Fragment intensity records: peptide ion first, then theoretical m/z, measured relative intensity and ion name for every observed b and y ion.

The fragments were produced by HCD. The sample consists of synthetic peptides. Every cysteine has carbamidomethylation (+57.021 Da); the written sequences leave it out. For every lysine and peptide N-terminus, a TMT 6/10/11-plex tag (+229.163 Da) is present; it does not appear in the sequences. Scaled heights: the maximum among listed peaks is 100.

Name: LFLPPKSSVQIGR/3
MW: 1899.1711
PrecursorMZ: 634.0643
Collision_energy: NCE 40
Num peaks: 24
175.119 31 y1
232.140 5 y2
343.254 73 b1
345.224 3 y3
490.323 80 b2
572.352 6 y5
577.889 7 b6++
600.867 23 y9++
603.407 64 b3
621.405 8 b7++
649.393 100 y10++
659.383 5 y6
664.921 16 b8++
700.460 12 b4
705.935 11 y11++
714.455 9 b9++
746.416 13 y7
778.484 16 b10++
779.469 14 y12++
797.512 4 b5
863.537 3 b12++
1103.673 4 y8
1200.726 19 y9
1297.779 50 y10

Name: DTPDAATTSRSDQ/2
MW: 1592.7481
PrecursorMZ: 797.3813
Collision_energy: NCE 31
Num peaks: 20
147.076 3 y1
262.103 2 y2
345.197 31 b1
349.135 2 y3
446.245 21 b2
592.269 2 y5
623.317 9 b10++
658.325 37 b4
666.833 3 b11++
693.316 2 y6
724.347 100 b12++
729.362 4 b5
794.364 3 y7
800.399 7 b6
865.401 3 y8
901.446 3 b7
936.438 24 y9
1002.494 3 b8
1148.518 13 y11
1249.566 9 y12

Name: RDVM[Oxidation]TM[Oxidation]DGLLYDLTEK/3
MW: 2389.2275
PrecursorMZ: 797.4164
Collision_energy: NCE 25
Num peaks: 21
376.276 53 y1
499.274 12 y6++
501.298 12 b2
505.318 41 y2
555.760 100 b7++
584.270 6 b8++
606.366 82 y3
640.812 47 b9++
697.354 94 b10++
719.450 59 y4
747.402 18 b4
778.886 53 b11++
834.477 71 y5
836.400 88 b12++
892.942 65 b13++
943.466 29 b14++
997.540 65 y6
1007.987 24 b15++
1110.624 24 y7
1280.730 41 y9
1393.702 12 b10

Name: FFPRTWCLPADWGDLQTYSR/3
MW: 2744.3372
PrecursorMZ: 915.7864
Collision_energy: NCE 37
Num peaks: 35
175.119 34 y1
262.151 11 y2
377.239 34 b1
384.206 13 y6++
389.234 10 b4++
425.214 10 y3
439.758 2 b5++
524.307 34 b2
526.262 13 y4
532.798 6 b6++
612.813 37 b7++
654.321 12 y5
669.355 24 b8++
704.828 5 y12++
717.881 9 b9++
753.400 9 b10++
767.405 90 y6
810.913 100 b11++
882.432 9 y7
932.464 4 b13++
939.453 22 y8
989.977 40 b14++
1046.519 5 b15++
1064.588 2 b6
1110.549 4 b16++
1111.526 8 y18++
1125.532 65 y9
1185.060 4 y19++
1224.619 4 b7
1240.559 10 y10
1286.120 3 b19++
1311.596 8 y11
1337.703 4 b8
1408.649 24 y12
1521.733 3 y13

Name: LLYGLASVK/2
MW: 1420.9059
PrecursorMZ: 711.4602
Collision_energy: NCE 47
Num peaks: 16
343.254 100 b1
376.276 52 y1
456.338 49 b2
475.344 10 y2
562.376 14 y3
619.402 20 b3
633.413 14 y4
676.423 34 b4
746.497 3 y5
789.507 13 b5
803.519 9 y6
860.544 7 b6
947.576 4 b7
966.582 4 y7
1046.645 1 b8
1079.666 3 y8

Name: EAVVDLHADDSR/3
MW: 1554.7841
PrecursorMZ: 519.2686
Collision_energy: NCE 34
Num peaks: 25
175.119 9 y1
262.151 39 y2
350.654 70 y6++
359.213 6 b1
377.178 13 y3
407.196 46 y7++
430.250 14 b2
464.710 4 y8++
492.205 20 y4
497.282 15 b7++
514.244 2 y9++
529.318 31 b3
532.801 4 b8++
563.242 84 y5
590.314 4 b9++
599.297 1 y11++
628.387 11 b4
647.827 14 b10++
691.344 3 b11++
700.301 24 y6
743.414 100 b5
813.385 3 y7
856.498 30 b6
928.412 5 y8
1027.480 2 y9

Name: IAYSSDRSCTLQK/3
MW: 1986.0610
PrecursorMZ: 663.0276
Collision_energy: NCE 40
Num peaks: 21
343.254 73 b1
376.276 100 y1
414.291 61 b2
504.334 73 y2
511.777 13 b7++
561.319 61 y7++
577.355 46 b3
617.418 45 y3
618.832 4 y8++
664.387 27 b4
685.832 4 b10++
705.864 14 y10++
718.466 28 y4
742.374 6 b11++
751.419 18 b5
787.396 15 y11++
806.404 13 b12++
822.914 54 y12++
866.446 44 b6
878.497 19 y5
965.529 40 y6

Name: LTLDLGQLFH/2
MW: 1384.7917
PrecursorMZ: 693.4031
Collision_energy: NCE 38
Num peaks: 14
156.077 100 y1
303.145 32 y2
343.254 12 b1
416.229 4 y3
444.302 11 b2
557.386 8 b3
601.309 1 y5
672.413 58 b4
714.393 3 y6
785.497 18 b5
842.518 24 b6
970.577 52 b7
1083.661 15 b8
1230.729 5 b9

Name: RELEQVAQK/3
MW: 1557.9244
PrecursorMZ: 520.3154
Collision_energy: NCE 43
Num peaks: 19
193.639 8 b1++
258.161 22 b2++
314.703 4 b3++
376.276 100 y1
379.224 72 b4++
386.271 12 b1
443.253 95 b5++
492.787 22 b6++
504.334 60 y2
515.314 12 b2
528.306 15 b7++
575.371 86 y3
592.335 5 b8++
628.398 8 b3
674.440 17 y4
757.441 33 b4
885.499 37 b5
984.568 6 b6
1055.605 8 b7

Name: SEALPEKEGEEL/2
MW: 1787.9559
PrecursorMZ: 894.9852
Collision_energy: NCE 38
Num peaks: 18
317.202 22 b1
446.245 62 b2
517.282 100 b3
580.306 3 y8++
607.363 16 b7++
630.366 78 b4
671.885 19 b8++
700.395 8 b9++
727.419 2 b5
764.917 22 b10++
829.438 17 b11++
856.461 11 b6
933.509 14 y6
1062.552 3 y7
1159.604 54 y8
1272.688 7 y9
1343.726 6 y10
1472.768 2 y11

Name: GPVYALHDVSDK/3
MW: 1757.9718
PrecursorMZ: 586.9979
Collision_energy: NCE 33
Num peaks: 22
287.192 4 b1
376.276 38 y1
465.248 56 y6++
483.313 17 b3
484.282 21 b7++
491.303 16 y2
521.790 5 y7++
541.795 100 b8++
557.309 2 y8++
578.335 74 y3
591.329 16 b9++
634.845 3 b10++
638.840 1 y9++
646.376 34 b4
677.403 48 y4
692.359 5 b11++
717.413 69 b5
736.901 1 y11++
792.430 64 y5
830.497 69 b6
929.489 13 y6
1042.573 2 y7

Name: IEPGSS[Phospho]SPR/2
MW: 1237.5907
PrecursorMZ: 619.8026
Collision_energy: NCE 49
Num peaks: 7
175.119 68 y1
272.172 36 y2
343.254 61 b1
359.204 10 y3
472.297 100 b2
569.350 8 b3
626.371 31 b4

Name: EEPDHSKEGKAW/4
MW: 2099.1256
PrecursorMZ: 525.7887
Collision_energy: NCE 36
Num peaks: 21
205.097 4 y1
359.213 12 b1
419.201 17 b5++
427.900 6 b7+++
462.717 7 b6++
467.607 23 y8+++
470.914 3 b8+++
488.255 44 b2
489.921 6 b9+++
538.300 8 y10+++
585.308 3 b3
588.861 27 y6++
632.377 87 y7++
632.686 4 b11+++
633.392 11 y3
690.414 18 y4
700.335 100 b4
700.906 15 y8++
758.420 5 y9++
806.946 4 y10++
819.456 17 y5